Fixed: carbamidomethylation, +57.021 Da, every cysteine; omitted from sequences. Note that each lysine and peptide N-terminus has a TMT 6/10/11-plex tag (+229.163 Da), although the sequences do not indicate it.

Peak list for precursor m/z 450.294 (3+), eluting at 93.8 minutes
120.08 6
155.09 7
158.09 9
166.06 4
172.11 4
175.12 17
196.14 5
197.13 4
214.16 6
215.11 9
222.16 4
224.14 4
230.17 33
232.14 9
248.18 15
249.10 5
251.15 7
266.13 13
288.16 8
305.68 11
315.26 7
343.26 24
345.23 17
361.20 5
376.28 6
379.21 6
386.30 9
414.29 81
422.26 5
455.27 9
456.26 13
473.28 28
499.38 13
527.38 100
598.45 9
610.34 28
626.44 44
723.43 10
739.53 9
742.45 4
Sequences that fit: {"LALVLHQLGR": 0.99}
Modifications: only the fixed ones
Chemical formula: C59[13C]4H110N17[15N]O14
Theoretical neutral mass: 1347.8553 Da
Bond coverage: 9 of 9
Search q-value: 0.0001
Protein: Tetratricopeptide repeat protein 7B (Ttc7b, E9Q6P5)
Residues: 770-779
Organism: Mus musculus
Measured neutral mass: 1347.860 Da
Order not shown by the fragments: none
Peak annotations: 527.38 is b3, 414.29 is b2, 626.44 is b4, 230.17 is cleaved tag, 473.28 is y4, 610.34 is y5, 343.26 is b1, 345.23 is y3, 175.12 is y1, 499.38 is a3, 266.13 is int. HQ, 456.26 is y4-NH3, 305.68 is y5²⁺, 723.43 is y6, 739.53 is b5, 158.09 is y1-NH3, 215.11 is y2-NH3, 598.45 is a4, 455.27 is y4-H2O, 232.14 is y2, 386.30 is a2, 251.15 is int. LH, 315.26 is a1, 379.21 is int. LHQ

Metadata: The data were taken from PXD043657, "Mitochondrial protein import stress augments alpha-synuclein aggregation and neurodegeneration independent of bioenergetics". Organism(s): Mus musculus. The sample: material: spinal cord, Triton X-100 insoluble fraction; extract: 0.5% Triton X-100 insoluble fraction. Digestion was done with trypsin. Instrument for these spectra: Orbitrap Fusion Lumos.